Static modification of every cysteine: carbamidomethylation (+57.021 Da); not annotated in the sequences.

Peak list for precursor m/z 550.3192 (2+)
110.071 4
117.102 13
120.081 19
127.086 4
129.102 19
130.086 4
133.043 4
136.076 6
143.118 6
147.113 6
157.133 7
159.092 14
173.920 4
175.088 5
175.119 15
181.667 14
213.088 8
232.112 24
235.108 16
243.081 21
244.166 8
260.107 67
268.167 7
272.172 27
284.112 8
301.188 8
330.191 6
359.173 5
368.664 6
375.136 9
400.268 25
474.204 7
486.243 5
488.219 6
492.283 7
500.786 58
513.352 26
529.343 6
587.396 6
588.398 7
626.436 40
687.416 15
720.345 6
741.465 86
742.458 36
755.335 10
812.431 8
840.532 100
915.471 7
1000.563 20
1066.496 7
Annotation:
immonium C(cam): 133.043
y1+: 175.119
a2+: 232.112
b2+: 260.107
y2+: 272.172
b3+: 359.173
internal CVD: 375.136
y3+: 400.268
b4+: 474.204
internal CVDL: 488.219
y8++: 500.786
y4+: 513.352
y5+: 626.436
y6+: 741.465
y7+: 840.532
y8+: 1000.563
Candidate: VCVDLLKPR, high
Modifications: only the fixed ones | Theoretical neutral mass: 1098.6220 Da | Precursor mass error: +1.7 ppm | Share of listed intensity explained: 61% | Bond coverage: 8 of 8 | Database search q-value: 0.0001 | Protein match: Putative succinate-semialdehyde dehydrogenase [NADP(+)] 2 (gabD2, P9WNX7) | Location: 121-129 | Neutral mass: 1098.624 Da | Order taken from the database: none

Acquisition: Biological source: Mycobacterium tuberculosis H37Rv. Protein cleavage by trypsin. Tandem mass spectra were obtained on Orbitrap Eclipse.